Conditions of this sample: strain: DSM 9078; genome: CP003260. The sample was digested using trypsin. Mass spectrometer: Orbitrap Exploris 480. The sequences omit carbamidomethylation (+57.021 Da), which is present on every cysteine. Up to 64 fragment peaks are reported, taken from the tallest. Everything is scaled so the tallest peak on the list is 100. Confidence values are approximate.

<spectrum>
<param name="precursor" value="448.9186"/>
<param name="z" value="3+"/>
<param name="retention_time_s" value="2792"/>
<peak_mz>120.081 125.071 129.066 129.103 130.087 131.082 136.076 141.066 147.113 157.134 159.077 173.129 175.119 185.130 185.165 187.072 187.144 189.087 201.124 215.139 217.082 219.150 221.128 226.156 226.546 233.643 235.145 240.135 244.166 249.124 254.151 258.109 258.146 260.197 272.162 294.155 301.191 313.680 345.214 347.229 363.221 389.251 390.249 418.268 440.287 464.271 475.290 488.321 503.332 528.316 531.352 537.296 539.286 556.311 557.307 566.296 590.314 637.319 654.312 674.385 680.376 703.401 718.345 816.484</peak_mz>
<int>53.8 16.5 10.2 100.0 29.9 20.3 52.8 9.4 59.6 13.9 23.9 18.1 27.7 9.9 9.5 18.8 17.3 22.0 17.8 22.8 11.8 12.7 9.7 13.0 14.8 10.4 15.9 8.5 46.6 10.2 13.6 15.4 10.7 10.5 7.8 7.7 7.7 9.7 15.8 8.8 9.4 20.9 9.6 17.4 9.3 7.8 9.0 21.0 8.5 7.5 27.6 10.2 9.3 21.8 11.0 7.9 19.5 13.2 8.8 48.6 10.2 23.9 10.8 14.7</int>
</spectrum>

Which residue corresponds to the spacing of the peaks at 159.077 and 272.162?
Measured gap 113.085 versus residue mass 113.084: a match to leucine or isoleucine (L/I).

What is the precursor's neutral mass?
Using (m/z − 1.00728) × 3, the mass is 1343.734 Da.

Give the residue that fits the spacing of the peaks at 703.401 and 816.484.
Between the peaks lies a gap of 113.083, matching leucine or isoleucine (L/I), for which the residue mass is 113.084.

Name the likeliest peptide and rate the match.
GTIAGELLDEKAK
Confidence: confident

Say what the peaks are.
129.103 (y1-H2O) | 130.087 (y1-NH3) | 131.082 (a2) | 141.066 (b2-H2O) | 147.113 (y1) | 159.077 (b2) | 201.124 (y2-NH3) | 244.166 (a3) | 254.151 (b3-H2O) | 258.109 (internal AGE) | 272.162 (b3) | 475.290 (y4) | 537.296 (y10^2) | 590.314 (y5) | 703.401 (y6) | 816.484 (y7)